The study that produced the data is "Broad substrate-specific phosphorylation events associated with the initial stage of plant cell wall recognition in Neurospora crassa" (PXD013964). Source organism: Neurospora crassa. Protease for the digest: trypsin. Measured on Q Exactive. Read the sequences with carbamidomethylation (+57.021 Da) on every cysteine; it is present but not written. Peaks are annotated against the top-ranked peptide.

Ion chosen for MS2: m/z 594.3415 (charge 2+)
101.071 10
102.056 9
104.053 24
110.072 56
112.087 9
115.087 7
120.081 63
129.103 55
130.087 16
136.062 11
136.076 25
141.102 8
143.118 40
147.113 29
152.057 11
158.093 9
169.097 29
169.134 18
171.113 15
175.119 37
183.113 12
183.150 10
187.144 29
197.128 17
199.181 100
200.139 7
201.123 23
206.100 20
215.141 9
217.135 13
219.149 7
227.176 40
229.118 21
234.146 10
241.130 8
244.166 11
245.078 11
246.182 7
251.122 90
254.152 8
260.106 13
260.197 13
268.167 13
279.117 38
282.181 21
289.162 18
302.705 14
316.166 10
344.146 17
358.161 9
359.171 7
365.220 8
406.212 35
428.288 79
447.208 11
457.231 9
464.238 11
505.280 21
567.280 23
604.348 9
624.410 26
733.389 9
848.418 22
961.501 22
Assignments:
- y1 +K, 147.113
- y2 +V, 246.182
- y3 +C, 406.212
- y4 +V, 505.280
- y5 +V, 604.348
- y6 +E, 733.389
- y7 +D, 848.418
- y8 +L, 961.501
- b2 +LL, 227.176
- y1-H2O, 129.103
- y1-NH3, 130.087
- a2, 199.181
- int. DEV, 344.146
- int. LDE, 358.161
- int. LDEV, 457.231
- imm. E, 102.056
Best candidate: LLLDEVVCVK (99%)
Modifications: only the fixed ones
Elemental formula: C53H94N12O16S
Mass error: +4.5 ppm
Intensity explained: 29%
Bonds covered: 8 of 9
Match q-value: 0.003
Organism: Neurospora crassa